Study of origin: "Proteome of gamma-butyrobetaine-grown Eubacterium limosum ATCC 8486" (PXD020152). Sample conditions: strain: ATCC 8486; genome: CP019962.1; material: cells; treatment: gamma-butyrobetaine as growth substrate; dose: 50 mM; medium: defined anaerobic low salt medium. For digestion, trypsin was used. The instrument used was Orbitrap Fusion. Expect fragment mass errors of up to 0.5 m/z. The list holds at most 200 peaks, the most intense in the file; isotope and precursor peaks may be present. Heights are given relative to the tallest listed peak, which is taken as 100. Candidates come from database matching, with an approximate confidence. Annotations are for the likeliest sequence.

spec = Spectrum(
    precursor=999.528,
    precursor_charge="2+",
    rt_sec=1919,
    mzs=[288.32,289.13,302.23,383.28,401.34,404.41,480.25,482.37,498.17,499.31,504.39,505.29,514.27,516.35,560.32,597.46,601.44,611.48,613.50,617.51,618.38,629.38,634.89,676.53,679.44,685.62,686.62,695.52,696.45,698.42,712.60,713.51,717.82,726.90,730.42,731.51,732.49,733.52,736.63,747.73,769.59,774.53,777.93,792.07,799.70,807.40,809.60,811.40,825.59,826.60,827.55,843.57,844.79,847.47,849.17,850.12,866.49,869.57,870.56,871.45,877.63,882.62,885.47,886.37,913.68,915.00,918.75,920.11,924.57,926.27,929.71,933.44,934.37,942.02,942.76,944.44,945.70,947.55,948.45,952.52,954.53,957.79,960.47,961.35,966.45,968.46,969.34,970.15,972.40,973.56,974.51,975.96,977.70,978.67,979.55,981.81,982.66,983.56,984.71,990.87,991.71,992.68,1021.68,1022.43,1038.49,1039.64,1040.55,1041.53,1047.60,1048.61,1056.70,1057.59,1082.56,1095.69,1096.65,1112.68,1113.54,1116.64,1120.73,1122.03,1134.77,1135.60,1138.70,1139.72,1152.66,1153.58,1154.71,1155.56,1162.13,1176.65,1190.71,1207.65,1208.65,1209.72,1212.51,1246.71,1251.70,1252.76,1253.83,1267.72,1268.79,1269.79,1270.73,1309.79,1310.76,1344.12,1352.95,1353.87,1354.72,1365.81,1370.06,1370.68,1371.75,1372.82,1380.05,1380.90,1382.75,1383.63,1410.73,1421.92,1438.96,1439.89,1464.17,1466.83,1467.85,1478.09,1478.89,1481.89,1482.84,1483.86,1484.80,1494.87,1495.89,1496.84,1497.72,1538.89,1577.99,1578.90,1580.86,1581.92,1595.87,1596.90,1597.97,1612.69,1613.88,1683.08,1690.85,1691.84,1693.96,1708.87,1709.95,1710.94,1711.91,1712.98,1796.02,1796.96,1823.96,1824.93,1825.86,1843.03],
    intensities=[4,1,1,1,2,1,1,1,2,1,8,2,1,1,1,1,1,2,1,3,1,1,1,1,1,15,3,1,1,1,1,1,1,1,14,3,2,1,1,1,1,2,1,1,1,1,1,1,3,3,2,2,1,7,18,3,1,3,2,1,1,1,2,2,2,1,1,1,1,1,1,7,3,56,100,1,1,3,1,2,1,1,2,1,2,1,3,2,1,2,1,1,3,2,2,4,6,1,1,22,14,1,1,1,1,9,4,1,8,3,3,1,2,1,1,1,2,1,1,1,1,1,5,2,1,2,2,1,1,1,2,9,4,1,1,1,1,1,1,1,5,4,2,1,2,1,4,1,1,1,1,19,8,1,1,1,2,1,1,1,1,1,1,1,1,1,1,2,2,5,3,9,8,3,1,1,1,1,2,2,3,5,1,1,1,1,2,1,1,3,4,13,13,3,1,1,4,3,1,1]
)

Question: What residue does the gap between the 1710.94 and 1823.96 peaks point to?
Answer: Gap 113.02: leucine or isoleucine (L/I), residue mass 113.08.

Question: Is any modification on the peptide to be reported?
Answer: None.

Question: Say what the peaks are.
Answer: 288.32 is y2 | 504.39 is y4 | 505.29 is y4 iso1 | 611.48 is b6-H2O | 685.62 is y12 2+ | 730.42 is b7 or y6 | 825.59 is b8-H2O | 849.17 is y15 2+ | 869.57 is y7-NH3 | 870.56 is y7-NH3 iso1 | 942.02 is y17 2+ | 982.66 is y8-NH3 | 983.56 is y8-NH3 iso1 | 990.87 is precursor-H2O 2+ | 1039.64 is y9-NH3 | 1040.55 is y9-NH3 iso1 | 1056.70 is y9 | 1057.59 is y9 iso1 | 1138.70 is y10-NH3 | 1139.72 is y10-NH3 iso1 | 1481.89 is y13-NH3 | 1482.84 is y13-NH3 iso1 | 1494.87 is b14 | 1495.89 is b14 iso1 | 1710.94 is b16 | 1711.91 is b16 iso1 | 1823.96 is b17 | 1824.93 is b17 iso1

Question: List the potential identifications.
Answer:
#1 DGEVVETLVGLRPESELR | confident, 99%

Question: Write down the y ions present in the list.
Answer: y2, y4, y9, y12, y15 and y17.

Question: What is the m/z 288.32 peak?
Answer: You are looking at y2 at m/z 288.32, which corresponds to the last 2 residues (LR), charge 1+.

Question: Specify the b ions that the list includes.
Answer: b14, b16 and b17.

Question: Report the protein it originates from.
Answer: Thioredoxin (trxA, A0AAC9QRG8), residues 81 to 98.